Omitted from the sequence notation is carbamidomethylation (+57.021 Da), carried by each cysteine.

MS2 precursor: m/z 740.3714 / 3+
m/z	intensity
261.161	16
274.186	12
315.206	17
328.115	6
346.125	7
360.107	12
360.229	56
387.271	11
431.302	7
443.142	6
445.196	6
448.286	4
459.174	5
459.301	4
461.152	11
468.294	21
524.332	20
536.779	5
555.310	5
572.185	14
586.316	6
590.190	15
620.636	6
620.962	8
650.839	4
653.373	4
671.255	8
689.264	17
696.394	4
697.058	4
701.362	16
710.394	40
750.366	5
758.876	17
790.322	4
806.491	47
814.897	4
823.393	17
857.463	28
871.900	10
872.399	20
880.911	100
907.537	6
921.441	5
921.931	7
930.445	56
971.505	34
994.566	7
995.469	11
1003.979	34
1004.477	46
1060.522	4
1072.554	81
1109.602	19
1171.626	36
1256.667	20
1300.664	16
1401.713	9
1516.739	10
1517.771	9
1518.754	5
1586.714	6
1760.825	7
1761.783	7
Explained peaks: 274.186 -> y2 | 387.271 -> y3 | 524.332 -> y4 | 653.373 -> y5 | 710.394 -> y6 | 857.463 -> y7 | 971.505 -> y8 | 1072.554 -> y9 | 536.779 -> y9++ | 1171.626 -> y10 | 586.316 -> y10++ | 1300.664 -> y11 | 650.839 -> y11++ | 1401.713 -> y12 | 701.362 -> y12++ | 1516.739 -> y13 | 758.876 -> y13++ | 823.393 -> y14++ | 1760.825 -> y15 | 880.911 -> y15++ | 930.445 -> y16++ | 1003.979 -> y17++ | 1060.522 -> y18++ | 360.229 -> b3 | 459.301 -> b4 | 750.366 -> y13-NH3++ | 871.900 -> y15-H2O++ | 872.399 -> y15-NH3++ | 921.441 -> y16-H2O++ | 921.931 -> y16-NH3++ | 995.469 -> y17-NH3++ | 431.302 -> a4 | 261.161 -> int LF | 328.115 -> int EDT-H2O | 346.125 -> int EDT | 360.107 -> int N(deam)ED | 445.196 -> int DTEV | 459.174 -> int VN(deam)ED | 461.152 -> int N(deam)EDT | 1004.477 -> y17++ 13C
Call: VLFVN(deam)EDTEVTNFGEHLVR (prob. 0.99)
Molecular formula: C99H151N25O33
Calculated monoisotopic mass: 2218.0906 Da
Mass error: +0.8 ppm
Matched intensity: 75%
Cleavages seen: 17 of 18
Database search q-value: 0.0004
From protein: 2-oxoisovalerate dehydrogenase complex, E1 component, beta subunit (MXAN_4565, Q1D3P0)
Position in protein: 280-298
Measured neutral mass: 2218.092 Da

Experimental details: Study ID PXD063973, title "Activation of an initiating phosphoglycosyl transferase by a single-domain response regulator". The sample analysed here came from Myxococcus xanthus DK 1622. Conditions of this sample: strain: DK1622 background; material: cells. The enzyme used for digestion was trypsin. Instrument: Orbitrap Exploris 480; fragmentation: HCD.